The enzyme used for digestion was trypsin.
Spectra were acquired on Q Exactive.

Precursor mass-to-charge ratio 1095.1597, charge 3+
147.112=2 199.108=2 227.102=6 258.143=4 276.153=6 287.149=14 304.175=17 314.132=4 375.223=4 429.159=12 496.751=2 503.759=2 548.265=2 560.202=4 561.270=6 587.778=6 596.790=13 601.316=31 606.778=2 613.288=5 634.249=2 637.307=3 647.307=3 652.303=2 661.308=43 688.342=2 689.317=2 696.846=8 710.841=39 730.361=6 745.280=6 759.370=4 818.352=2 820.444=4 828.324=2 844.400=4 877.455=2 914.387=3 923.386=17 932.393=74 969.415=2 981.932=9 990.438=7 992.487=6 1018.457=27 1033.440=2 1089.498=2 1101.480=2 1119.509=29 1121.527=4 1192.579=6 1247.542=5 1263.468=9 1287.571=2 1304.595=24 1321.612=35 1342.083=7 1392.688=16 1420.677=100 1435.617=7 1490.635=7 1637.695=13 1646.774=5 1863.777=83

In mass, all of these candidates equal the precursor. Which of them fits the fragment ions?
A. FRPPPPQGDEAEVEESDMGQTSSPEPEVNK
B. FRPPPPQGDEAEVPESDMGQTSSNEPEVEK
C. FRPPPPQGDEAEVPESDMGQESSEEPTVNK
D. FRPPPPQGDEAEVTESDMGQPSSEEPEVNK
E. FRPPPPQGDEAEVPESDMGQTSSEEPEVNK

Answer: B
b and y ions with a match: 18 for A, 32 for B, 25 for C, 20 for D and 27 for E.

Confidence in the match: high, 99%
Assignments:
y1	147.112
y2	276.153
y3	375.223
y5	601.316
y6	730.361
y7	844.400
y9	1018.457
y10	1119.509
y12	1304.595
y13	1435.617
y15	1637.695
y17	1863.777
y17(2+)	932.393
y18(2+)	981.932
y28(2+)	1490.635
b2	304.175
b7	820.444
b8	877.455
b9	992.487
b9(2+)	496.751
b10	1121.527
b10(2+)	561.270
b11	1192.579
b11(2+)	596.790
b12	1321.612
b12(2+)	661.308
b13	1420.677
b13(2+)	710.841
b14(2+)	759.370
b15	1646.774
b18(2+)	990.438
b25(2+)	1342.083
y2-H2O	258.143
y12-NH3	1287.571
y17-H2O(2+)	923.386
b2-NH3	287.149
b11-H2O(2+)	587.778
b12-H2O(2+)	652.303
a13	1392.688
int PE-CO	199.108
int PE	227.102
int PES	314.132
int PESD	429.159
int PESDM	560.202